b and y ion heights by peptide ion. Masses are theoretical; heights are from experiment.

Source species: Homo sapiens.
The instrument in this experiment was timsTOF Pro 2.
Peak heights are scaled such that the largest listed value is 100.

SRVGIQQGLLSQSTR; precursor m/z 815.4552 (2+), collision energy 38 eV
276.167 94 <y(2)>
343.209 41 <b(3)>
491.257 90 <y(4)>
578.289 22 <y(5)>
641.373 86 <b(6)>
691.373 67 <y(6)>
769.432 20 <b(7)>
939.537 22 <b(9)>
989.537 75 <y(9)>
1052.621 100 <b(10)>
1139.653 47 <b(11)>
1287.702 47 <y(12)>
1386.770 20 <y(13)>

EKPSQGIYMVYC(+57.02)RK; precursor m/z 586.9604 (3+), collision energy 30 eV
355.198 8 <b(3)>
463.245 26 <y(3)>
510.244 17 <y(7)(2+)>
595.296 53 <y(9)(2+)>
626.308 100 <y(4)>
627.310 22 <b(6)>
702.842 16 <y(11)(2+)>
725.376 24 <y(5)>
740.394 37 <b(7)>
751.368 40 <y(12)(2+)>
856.417 47 <y(6)>
1019.480 15 <y(7)>
1132.564 16 <y(8)>
1189.586 40 <y(9)>

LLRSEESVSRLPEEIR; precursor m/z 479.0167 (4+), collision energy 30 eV
288.203 65 <y(2)>
322.174 35 <y(5)(2+)>
383.277 43 <b(3)>
417.246 37 <y(3)>
456.767 22 <y(7)(2+)>
470.309 20 <b(4)>
500.283 80 <y(8)(2+)>
546.288 8 <y(4)>
549.817 26 <y(9)(2+)>
593.333 38 <y(10)(2+)>
599.351 23 <b(5)>
643.341 100 <y(5)>
657.854 38 <y(11)(2+)>
684.386 8 <b(12)(2+)>
722.376 38 <y(12)(2+)>
728.394 27 <b(6)>
756.425 31 <y(6)>
765.892 8 <y(13)(2+)>
815.426 18 <b(7)>
999.558 29 <y(8)>
1185.659 8 <y(10)>

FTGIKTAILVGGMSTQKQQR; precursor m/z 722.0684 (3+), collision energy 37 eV
303.178 19 <y(2)>
306.145 39 <b(3)>
503.759 36 <y(8)(2+)>
532.269 78 <y(9)(2+)>
547.324 16 <b(5)>
559.331 86 <y(4)>
610.314 17 <y(11)(2+)>
648.372 100 <b(6)>
666.856 38 <y(12)(2+)>
719.409 22 <b(7)>
788.437 39 <y(6)>
832.493 34 <b(8)>
873.488 22 <y(16)(2+)>
875.469 81 <y(7)>
945.577 59 <b(9)>
1006.510 34 <y(8)>
1120.553 72 <y(10)>
1219.621 17 <y(11)>

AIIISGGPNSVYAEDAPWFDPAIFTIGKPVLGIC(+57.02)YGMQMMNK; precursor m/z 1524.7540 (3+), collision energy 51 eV
498.329 43 <b(5)>
612.372 55 <b(7)>
910.499 49 <b(10)>
913.943 100 <y(16)(2+)>
1009.568 31 <b(11)>
1094.543 55 <y(19)(2+)>
1162.451 13 <y(9)>
1172.631 13 <b(12)>
1235.130 29 <y(22)(2+)>
1292.643 39 <y(23)(2+)>
1372.711 13 <b(14)>
1459.217 32 <y(25)(2+)>
1507.744 13 <y(26)(2+)>

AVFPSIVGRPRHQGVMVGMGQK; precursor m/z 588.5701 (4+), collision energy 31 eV
332.193 100 <y(3)>
463.233 63 <y(4)>
520.255 69 <y(5)>
586.289 14 <y(11)(2+)>
619.323 61 <y(6)>
712.866 20 <y(13)(2+)>
714.419 46 <b(7)>
750.364 50 <y(7)>
866.975 59 <b(16)(2+)>
868.962 59 <y(16)(2+)>
925.504 34 <y(17)(2+)>
969.020 40 <y(18)(2+)>
1017.546 89 <y(19)(2+)>

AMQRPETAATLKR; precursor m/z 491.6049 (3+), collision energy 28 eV
303.214 51 <y(2)>
330.214 25 <y(6)(2+)>
407.697 22 <b(7)(2+)>
416.298 65 <y(3)>
443.216 60 <b(8)(2+)>
487.245 30 <b(4)>
493.785 32 <y(9)(2+)>
517.346 87 <y(4)>
571.836 55 <y(10)(2+)>
584.297 9 <b(5)>
588.383 40 <y(5)>
635.865 100 <y(11)(2+)>
659.420 39 <y(6)>
701.385 21 <y(12)(2+)>
713.340 20 <b(6)>
760.468 29 <y(7)>
814.388 20 <b(7)>
885.425 22 <b(8)>
956.462 9 <b(9)>
986.563 10 <y(9)>

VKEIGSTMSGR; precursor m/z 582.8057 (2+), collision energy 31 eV
228.171 32 <b(2)>
357.213 19 <b(3)>
450.213 13 <y(4)>
470.297 14 <b(4)>
551.261 12 <y(5)>
638.293 17 <y(6)>
695.314 100 <y(7)>
808.398 50 <y(8)>
937.441 55 <y(9)>
990.492 6 <b(10)>
1065.536 10 <y(10)>

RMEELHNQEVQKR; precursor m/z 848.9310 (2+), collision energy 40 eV
530.341 59 <y(4)>
546.234 100 <b(4)>
796.377 54 <b(6)>
1167.521 100 <b(9)>
1522.743 28 <b(12)>

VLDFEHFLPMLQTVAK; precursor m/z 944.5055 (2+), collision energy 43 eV
147.113 24 <y(1)>
218.150 9 <y(2)>
317.218 15 <y(3)>
328.187 28 <b(3)>
418.266 32 <y(4)>
475.255 31 <b(4)>
546.325 36 <y(5)>
604.298 70 <b(5)>
659.409 21 <y(6)>
741.357 50 <b(6)>
790.449 13 <y(7)>
887.502 100 <y(8)>
888.425 81 <b(7)>
1000.586 80 <y(9)>
1001.509 98 <b(8)>
1098.562 4 <b(9)>
1147.654 55 <y(10)>
1229.602 9 <b(10)>
1284.713 31 <y(11)>
1342.686 33 <b(11)>
1413.756 17 <y(12)>
1470.745 25 <b(12)>
1560.824 4 <y(13)>
1571.793 9 <b(13)>
1670.861 10 <b(14)>
1675.851 8 <y(14)>

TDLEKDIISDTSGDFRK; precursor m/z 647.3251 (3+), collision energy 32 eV
217.082 32 <b(2)>
311.669 38 <y(5)(2+)>
330.166 20 <b(3)>
355.185 67 <y(6)(2+)>
405.709 37 <y(7)(2+)>
408.211 52 <b(7)(2+)>
450.282 94 <y(3)>
459.209 29 <b(4)>
463.222 30 <y(8)(2+)>
464.753 31 <b(8)(2+)>
506.738 55 <y(9)(2+)>
563.280 27 <y(10)(2+)>
565.309 19 <y(4)>
565.782 22 <b(10)(2+)>
587.304 14 <b(5)>
616.306 25 <b(11)(2+)>
619.822 25 <y(11)(2+)>
622.331 100 <y(5)>
677.336 14 <y(12)(2+)>
702.330 25 <b(6)>
709.363 95 <y(6)>
741.383 6 <y(13)(2+)>
805.905 43 <y(14)(2+)>
810.410 42 <y(7)>
815.415 61 <b(7)>
862.447 12 <y(15)(2+)>
919.960 25 <y(16)(2+)>
925.437 54 <y(8)>
928.499 34 <b(8)>
1012.469 51 <y(9)>
1125.553 6 <y(10)>
1130.558 35 <b(10)>
1231.605 7 <b(11)>
1238.638 6 <y(11)>